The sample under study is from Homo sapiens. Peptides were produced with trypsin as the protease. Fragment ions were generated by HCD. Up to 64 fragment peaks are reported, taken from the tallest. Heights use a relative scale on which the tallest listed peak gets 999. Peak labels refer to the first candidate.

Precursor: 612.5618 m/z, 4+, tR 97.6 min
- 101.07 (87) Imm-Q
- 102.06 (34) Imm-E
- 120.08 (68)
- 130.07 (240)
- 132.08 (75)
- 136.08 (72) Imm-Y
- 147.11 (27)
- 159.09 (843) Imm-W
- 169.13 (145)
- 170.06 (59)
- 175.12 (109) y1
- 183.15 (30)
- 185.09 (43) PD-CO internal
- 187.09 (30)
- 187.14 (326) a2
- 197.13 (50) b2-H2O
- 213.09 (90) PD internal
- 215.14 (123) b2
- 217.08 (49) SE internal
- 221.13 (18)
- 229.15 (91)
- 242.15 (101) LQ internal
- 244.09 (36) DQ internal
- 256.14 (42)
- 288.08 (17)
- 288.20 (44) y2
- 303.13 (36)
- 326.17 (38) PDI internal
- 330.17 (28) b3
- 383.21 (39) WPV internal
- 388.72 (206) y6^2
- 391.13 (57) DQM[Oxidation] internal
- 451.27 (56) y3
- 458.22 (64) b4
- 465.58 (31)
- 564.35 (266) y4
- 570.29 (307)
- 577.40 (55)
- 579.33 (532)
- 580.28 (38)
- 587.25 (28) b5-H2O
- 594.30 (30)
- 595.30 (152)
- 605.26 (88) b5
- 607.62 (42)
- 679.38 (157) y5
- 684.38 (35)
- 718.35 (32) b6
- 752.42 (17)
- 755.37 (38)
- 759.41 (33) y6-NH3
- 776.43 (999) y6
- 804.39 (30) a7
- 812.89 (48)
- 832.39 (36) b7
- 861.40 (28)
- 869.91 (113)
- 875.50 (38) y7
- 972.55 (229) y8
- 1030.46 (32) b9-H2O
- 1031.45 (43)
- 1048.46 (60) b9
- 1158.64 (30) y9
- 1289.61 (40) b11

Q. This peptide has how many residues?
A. It contains 20 residues.

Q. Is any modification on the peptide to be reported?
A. Modified: yes (oxidation on M5).

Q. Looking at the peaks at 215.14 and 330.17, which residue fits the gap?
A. The residue matching the gap of 115.03 is aspartate (D), residue mass 115.03.

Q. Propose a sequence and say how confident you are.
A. TIDQM[Oxidation]LNSELQWPVPDIYLR
Probability correct: 99%

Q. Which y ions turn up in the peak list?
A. y1, y2, y3, y4, y5, y6, y7, y8 and y9.

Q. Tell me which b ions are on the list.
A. b2, b3, b4, b5, b6, b7, b9 and b11.

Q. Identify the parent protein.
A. Apolipoprotein B-100 (APOB, P04114), residues 2675 to 2694.